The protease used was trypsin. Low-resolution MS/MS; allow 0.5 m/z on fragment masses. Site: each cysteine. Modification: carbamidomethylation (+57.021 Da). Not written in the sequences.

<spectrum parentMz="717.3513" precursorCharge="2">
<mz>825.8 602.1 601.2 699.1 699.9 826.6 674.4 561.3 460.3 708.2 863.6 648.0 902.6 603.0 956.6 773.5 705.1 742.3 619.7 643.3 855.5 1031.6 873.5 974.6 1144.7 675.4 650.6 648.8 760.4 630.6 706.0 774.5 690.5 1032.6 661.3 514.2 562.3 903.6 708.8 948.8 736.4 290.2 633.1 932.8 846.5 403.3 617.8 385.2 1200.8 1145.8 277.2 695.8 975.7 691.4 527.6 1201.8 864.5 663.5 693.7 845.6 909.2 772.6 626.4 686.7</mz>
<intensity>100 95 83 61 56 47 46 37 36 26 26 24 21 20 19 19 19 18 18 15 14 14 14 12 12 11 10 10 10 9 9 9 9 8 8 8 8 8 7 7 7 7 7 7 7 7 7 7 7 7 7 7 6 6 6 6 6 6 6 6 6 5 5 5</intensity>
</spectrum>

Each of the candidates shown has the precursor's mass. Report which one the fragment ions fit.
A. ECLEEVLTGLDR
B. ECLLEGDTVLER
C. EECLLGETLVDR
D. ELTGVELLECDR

A
The matched b and y ions number 13 for A, 5 for B, 5 for C and 5 for D.

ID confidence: 99%
Annotation: {"385.2": "b(3)-H2O+", "460.3": "y(4)+", "514.2": "b(4)-H2O+", "561.3": "y(5)+", "562.3": "y(5)+ isotope", "643.3": "b(5)-H2O+", "661.3": "b(5)+", "674.4": "y(6)+", "675.4": "y(6)+ isotope", "742.3": "b(6)-H2O+", "760.4": "b(6)+", "773.5": "y(7)+", "774.5": "y(7)+ isotope", "845.6": "a(7)+", "855.5": "b(7)-H2O+", "873.5": "b(7)+", "902.6": "y(8)+", "903.6": "y(8)+ isotope", "956.6": "b(8)-H2O+", "974.6": "b(8)+", "975.7": "b(8)+ isotope", "1031.6": "y(9)+", "1032.6": "y(9)+ isotope", "1144.7": "y(10)+", "1145.8": "y(10)+ isotope"}